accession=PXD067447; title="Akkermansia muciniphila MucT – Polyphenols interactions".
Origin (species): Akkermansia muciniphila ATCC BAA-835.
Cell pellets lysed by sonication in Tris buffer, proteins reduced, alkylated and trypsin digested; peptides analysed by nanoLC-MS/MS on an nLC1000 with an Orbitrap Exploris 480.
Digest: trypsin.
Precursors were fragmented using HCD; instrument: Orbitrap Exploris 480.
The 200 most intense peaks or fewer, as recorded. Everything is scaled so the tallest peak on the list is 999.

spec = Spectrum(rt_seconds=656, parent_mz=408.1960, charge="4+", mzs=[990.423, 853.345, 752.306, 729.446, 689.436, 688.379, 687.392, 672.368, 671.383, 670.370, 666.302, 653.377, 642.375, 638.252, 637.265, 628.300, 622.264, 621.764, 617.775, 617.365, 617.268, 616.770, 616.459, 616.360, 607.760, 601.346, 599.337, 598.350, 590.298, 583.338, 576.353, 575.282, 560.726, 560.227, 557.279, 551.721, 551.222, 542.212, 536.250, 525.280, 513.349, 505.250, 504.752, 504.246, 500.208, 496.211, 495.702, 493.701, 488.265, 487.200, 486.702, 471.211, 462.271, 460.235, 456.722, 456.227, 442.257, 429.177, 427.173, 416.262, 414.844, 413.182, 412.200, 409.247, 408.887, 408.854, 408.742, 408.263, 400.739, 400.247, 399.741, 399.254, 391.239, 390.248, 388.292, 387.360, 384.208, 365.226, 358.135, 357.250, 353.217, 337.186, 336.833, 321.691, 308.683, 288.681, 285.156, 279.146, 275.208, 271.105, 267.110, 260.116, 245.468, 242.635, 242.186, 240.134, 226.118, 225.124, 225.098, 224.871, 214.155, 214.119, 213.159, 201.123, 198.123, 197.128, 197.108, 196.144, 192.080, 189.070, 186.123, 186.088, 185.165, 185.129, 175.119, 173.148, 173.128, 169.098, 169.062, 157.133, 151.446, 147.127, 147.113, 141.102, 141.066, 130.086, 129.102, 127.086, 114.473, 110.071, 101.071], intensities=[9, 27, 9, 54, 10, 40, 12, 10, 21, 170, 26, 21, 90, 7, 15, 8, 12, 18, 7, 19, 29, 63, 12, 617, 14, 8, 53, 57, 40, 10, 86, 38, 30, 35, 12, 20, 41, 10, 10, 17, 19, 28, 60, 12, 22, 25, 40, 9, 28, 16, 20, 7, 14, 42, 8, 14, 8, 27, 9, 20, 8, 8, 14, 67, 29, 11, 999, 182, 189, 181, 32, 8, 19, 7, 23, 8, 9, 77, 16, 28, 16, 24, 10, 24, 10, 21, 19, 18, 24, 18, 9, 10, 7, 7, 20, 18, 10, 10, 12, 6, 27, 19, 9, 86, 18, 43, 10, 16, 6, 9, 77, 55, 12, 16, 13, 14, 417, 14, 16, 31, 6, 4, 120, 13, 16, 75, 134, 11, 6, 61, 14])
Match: IANVIEHTDHAASHD
Confidence: good, 90%
Other contenders: none
Organism: Akkermansia muciniphila
Order taken from the database: I1-A2, H14-D15
Fragment ions:
mz,ion
271.105,y(2)
358.135,y(3)
429.177,y(4)
500.208,y(5)
637.265,y(6)
752.306,y(7)
853.345,y(8)
427.173,y(8)²⁺
990.423,y(9)
495.702,y(9)²⁺
560.227,y(10)²⁺
616.770,y(11)²⁺
666.302,y(12)²⁺
185.129,b(2)
486.702,y(9)-H2O²⁺
551.222,y(10)-H2O²⁺
607.760,y(11)-H2O²⁺
557.279,b(10)-NH3²⁺
628.300,b(12)-NH3²⁺
157.133,a(2)
110.071,imm. H
487.200,y(9)-H2O²⁺ M+1
551.721,y(10)-H2O²⁺ M+1
560.726,y(10)²⁺ M+1
617.268,y(11)²⁺ M+1
617.775,y(11)²⁺ M+2